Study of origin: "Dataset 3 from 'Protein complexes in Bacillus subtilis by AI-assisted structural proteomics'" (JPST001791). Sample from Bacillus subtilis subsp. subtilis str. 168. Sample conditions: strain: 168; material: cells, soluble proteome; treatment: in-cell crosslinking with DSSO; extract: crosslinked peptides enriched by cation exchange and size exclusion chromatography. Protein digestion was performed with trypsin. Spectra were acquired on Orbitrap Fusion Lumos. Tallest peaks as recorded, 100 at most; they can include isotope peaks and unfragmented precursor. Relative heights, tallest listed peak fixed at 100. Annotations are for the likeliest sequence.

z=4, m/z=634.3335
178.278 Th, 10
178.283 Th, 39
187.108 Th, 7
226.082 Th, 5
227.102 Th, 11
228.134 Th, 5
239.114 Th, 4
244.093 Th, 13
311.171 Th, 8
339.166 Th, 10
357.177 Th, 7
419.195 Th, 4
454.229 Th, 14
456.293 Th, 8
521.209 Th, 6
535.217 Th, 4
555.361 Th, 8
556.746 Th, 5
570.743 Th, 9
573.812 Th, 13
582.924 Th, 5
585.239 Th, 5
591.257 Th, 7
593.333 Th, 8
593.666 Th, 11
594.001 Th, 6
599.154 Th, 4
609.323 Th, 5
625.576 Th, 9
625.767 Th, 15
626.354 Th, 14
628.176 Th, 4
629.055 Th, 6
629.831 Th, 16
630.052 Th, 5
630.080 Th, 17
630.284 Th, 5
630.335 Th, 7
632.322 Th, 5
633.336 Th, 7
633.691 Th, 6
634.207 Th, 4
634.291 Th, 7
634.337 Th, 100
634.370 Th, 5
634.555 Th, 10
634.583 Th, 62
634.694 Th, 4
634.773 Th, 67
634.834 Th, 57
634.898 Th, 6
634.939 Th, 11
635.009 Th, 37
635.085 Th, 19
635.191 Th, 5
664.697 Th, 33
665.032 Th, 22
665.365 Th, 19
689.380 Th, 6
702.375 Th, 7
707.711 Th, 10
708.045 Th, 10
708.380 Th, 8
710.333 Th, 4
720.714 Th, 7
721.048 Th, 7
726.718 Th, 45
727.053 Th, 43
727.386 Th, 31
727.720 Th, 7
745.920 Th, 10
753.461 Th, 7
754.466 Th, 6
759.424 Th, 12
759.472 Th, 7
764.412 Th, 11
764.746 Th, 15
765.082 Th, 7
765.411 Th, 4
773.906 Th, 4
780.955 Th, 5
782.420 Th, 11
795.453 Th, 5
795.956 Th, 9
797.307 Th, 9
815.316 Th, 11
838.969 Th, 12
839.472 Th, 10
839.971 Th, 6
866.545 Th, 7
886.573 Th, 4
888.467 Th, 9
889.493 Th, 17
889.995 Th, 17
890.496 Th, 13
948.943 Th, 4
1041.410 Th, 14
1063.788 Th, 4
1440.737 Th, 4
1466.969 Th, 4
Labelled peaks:
456.293  y4+
555.361  y5+
689.380  y12++
745.920  y13++
795.453  y14++
838.969  y15++
889.493  y16++
593.333  y16+++
626.354  y17+++
664.697  y18+++
707.711  y19+++
726.718  y20+++
764.412  y21+++
244.093  b2+
357.177  b3+
226.082  b2-H2O+
339.166  b3-H2O+
629.831  precursor-H2O++++
630.080  precursor-NH3++++
634.337  precursor++++
593.666  y16+++ isotope
594.001  y16+++ 2nd isotope
630.335  precursor-NH3++++ isotope
634.583  precursor++++ isotope
634.834  precursor++++ 2nd isotope
665.032  y18+++ isotope
665.365  y18+++ 2nd isotope
708.045  y19+++ isotope
708.380  y19+++ 2nd isotope
727.053  y20+++ isotope
727.386  y20+++ 2nd isotope
727.720  y20+++ 3rd isotope
764.746  y21+++ isotope
765.082  y21+++ 2nd isotope
765.411  y21+++ 3rd isotope
795.956  y14++ isotope
839.472  y15++ isotope
839.971  y15++ 2nd isotope
889.995  y16++ isotope
890.496  y16++ 2nd isotope
Proposed peptides:
* ENLGEDVTSVLIHAKEEDVPAIR | 99%
Modifications: none
Chemical formula: C109H180N30O39
Calculated mass: 2533.3024 Da
Precursor error: +1.0 ppm
Intensity explained: 57%
Bond coverage: 12 of 22
Precursor neutral mass: 2533.305 Da
Order taken from the database: E1-N2, I12-D18, P20-R23